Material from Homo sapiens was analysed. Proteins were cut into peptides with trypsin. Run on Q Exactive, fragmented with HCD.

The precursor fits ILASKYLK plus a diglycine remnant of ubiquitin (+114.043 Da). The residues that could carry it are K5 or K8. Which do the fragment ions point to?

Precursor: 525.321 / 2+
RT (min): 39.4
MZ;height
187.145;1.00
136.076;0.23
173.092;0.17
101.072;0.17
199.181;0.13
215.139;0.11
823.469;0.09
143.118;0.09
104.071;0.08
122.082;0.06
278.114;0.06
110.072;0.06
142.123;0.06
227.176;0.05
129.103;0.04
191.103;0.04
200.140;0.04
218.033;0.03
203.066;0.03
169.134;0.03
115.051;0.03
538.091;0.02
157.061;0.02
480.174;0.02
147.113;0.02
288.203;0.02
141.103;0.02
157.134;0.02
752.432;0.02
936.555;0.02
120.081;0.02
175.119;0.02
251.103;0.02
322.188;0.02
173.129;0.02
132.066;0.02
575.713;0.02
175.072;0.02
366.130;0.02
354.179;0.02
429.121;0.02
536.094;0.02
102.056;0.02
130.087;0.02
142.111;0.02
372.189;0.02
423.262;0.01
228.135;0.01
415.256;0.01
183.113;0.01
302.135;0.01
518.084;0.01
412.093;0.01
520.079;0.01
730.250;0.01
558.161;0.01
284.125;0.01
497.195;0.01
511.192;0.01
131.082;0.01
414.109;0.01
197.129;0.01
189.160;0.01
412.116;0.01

The position is K5, as in ILASK(+114.04)YLK. Ion evidence (y1 at 147.113 and y3 at 423.262) fits K5, not K8.

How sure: near certain
Assigned peaks:
147.11	y1
423.26	y3
752.43	y5
823.47	y6
936.56	y7
227.18	b2
129.10	y1-H2O
130.09	y1-NH3
199.18	a2
136.08	imm(Y)